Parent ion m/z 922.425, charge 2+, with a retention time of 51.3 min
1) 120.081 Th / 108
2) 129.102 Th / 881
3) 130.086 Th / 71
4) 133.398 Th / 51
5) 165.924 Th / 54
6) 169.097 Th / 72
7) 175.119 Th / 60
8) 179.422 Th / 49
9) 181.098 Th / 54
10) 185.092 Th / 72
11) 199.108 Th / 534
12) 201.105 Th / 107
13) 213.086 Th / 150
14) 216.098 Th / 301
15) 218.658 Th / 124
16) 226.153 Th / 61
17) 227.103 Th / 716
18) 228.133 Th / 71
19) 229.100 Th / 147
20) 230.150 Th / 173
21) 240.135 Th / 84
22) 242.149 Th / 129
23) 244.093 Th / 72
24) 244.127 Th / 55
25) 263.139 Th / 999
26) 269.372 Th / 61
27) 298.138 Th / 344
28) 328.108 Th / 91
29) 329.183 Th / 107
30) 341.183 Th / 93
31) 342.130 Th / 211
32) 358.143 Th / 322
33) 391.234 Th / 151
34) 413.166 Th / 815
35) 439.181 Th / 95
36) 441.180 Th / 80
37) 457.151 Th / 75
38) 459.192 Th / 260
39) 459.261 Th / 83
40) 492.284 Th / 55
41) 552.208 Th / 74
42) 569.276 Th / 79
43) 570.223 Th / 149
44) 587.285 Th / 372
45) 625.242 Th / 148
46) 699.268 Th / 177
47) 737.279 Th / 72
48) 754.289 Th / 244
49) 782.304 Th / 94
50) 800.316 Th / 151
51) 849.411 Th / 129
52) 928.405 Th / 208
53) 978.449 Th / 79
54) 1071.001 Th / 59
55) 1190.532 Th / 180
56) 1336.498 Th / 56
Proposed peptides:
  GAIPEADPDEPMETKPF	90%
Modifications: none; Calculated monoisotopic mass: 1842.8346 Da; Share of listed intensity explained: 18%; Backbone bonds with an ion: 7 of 16
Labelled peaks: 263.139 is y2; 391.234 is y3; 492.284 is y4; 849.411 is y7; 978.449 is y8; 1190.532 is y10; 242.149 is b3; 120.081 is F immonium

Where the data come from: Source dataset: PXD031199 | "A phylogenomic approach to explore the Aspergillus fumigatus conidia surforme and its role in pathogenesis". Sample details: material: conidial surface peptides (trypsin shaving); medium: potato dextrose agar. Proteins were cut into peptides with trypsin. Mass spectrometer used: Q Exactive HF.